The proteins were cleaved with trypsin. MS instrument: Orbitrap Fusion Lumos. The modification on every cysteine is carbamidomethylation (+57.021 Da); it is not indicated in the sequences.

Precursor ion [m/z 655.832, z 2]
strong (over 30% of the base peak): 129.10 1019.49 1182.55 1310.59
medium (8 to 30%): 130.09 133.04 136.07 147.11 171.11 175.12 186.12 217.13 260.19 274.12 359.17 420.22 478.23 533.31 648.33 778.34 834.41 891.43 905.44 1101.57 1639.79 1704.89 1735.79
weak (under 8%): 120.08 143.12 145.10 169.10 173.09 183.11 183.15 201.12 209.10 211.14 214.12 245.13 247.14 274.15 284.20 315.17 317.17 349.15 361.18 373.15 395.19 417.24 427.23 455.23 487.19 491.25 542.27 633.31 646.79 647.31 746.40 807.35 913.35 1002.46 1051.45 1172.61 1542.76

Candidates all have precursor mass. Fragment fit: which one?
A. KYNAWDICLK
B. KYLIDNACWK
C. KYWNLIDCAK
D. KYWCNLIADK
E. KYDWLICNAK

The answer is KYNAWDICLK, option A. Matched ions (b and y): 12 for A, 3 for B, 3 for C, 3 for D and 3 for E.

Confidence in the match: 0.99
Peak assignments: y1-H2O+ = 129.10, y8+ = 1019.49, y9+ = 1182.55, y3+ = 420.22, y6+ = 834.41, y5+ = 648.33, y1+ = 147.11, y4+ = 533.31, b6+ = 778.34, b7+ = 891.43, y7+ = 905.44, imm Y = 136.07, y1-NH3+ = 130.09, imm C(cam) = 133.04, y2+ = 260.19, int(NAWD) = 487.19, prec-NH3++ = 647.31, int(YNA) = 349.15, int(AWD) = 373.15, b8+ = 1051.45, b2-H2O+ = 274.15, y8-NH3+ = 1002.46